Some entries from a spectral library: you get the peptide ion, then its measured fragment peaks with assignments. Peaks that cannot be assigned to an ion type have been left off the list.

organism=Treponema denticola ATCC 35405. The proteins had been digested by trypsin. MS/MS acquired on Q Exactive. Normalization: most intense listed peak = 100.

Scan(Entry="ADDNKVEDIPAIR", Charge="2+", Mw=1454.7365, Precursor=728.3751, peakList=[(158.092,8.9,"y1-NH3"),(159.076,10.3,"a2"),(169.097,11.1,"int(PA)"),(175.119,52.6,"y1"),(183.149,9.0,"int(IP-CO)"),(187.071,14.1,"b2"),(211.144,16.8,"int(IP)"),(230.078,6.8,"int(DN)"),(271.175,6.2,"y2-NH3"),(302.097,16.1,"b3"),(342.213,3.7,"y3-NH3"),(416.141,8.1,"b4"),(439.268,23.5,"y4-NH3"),(456.293,45.6,"y4"),(527.210,15.6,"b5-NH3"),(544.235,3.8,"b5"),(569.378,100.0,"y5"),(625.294,7.2,"b6-H2O"),(626.280,11.4,"b6-NH3"),(643.304,11.3,"b6"),(684.406,22.3,"y6"),(719.859,7.9,"precursor-NH3++"),(813.447,66.2,"y7"),(912.515,64.6,"y8"),(1040.609,8.4,"y9")])
ID confidence: 99%

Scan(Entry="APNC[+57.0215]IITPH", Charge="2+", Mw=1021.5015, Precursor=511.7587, peakList=[(141.102,29.8,"a2"),(156.077,92.8,"y1"),(169.097,17.2,"b2"),(235.119,58.8,"y2-H2O"),(253.129,100.0,"y2"),(354.177,17.8,"y3"),(372.133,22.5,"int(PNC[+57.0215])"),(388.165,16.4,"int(NC[+57.0215]I)"),(443.169,6.1,"b4"),(449.251,5.8,"y4-H2O"),(467.262,11.2,"y4"),(485.218,10.8,"int(PNC[+57.0215]I)"),(854.418,6.3,"y7")])
ID confidence: 99%

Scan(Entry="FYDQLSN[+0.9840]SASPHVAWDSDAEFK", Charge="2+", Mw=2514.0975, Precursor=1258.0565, peakList=[(120.081,85.0,"imm(F)"),(129.102,38.3,"y1-H2O"),(130.086,17.7,"y1-NH3"),(136.076,48.8,"imm(Y)"),(147.113,34.1,"y1"),(201.087,10.4,"int(AE)"),(207.125,11.0,"int(PH-CO)"),(235.119,41.0,"int(PH)"),(242.150,9.4,"int(QL)"),(244.093,60.3,"int(DQ)"),(276.171,11.1,"y2-H2O"),(279.097,15.1,"int(YD)"),(283.144,100.0,"a2"),(294.181,83.7,"y2"),(311.139,68.1,"b2"),(334.187,14.5,"int(PHV)"),(357.176,23.4,"int(DQL)"),(405.216,33.8,"y3-H2O"),(407.156,30.6,"int(YDQ)"),(423.223,14.3,"y3"),(426.163,58.6,"b3"),(494.263,42.2,"y4"),(520.240,9.5,"int(YDQL)"),(554.224,29.9,"b4"),(609.283,16.4,"y5"),(639.315,13.4,"a5"),(667.310,11.2,"b5"),(696.319,46.7,"y6"),(706.330,18.1,"int(PHVAWD)"),(811.345,33.1,"y7"),(979.419,12.0,"y8-H2O"),(997.424,38.9,"y8"),(1068.463,77.2,"y9"),(1167.532,26.0,"y10"),(1304.590,19.3,"y11"),(1348.575,16.8,"b12"),(1401.643,52.9,"y12"),(1488.683,10.4,"y13"),(1559.716,10.4,"y14"),(1646.741,22.5,"y15"),(1761.768,16.9,"y16"),(1848.807,21.9,"y17")])
ID confidence: 99%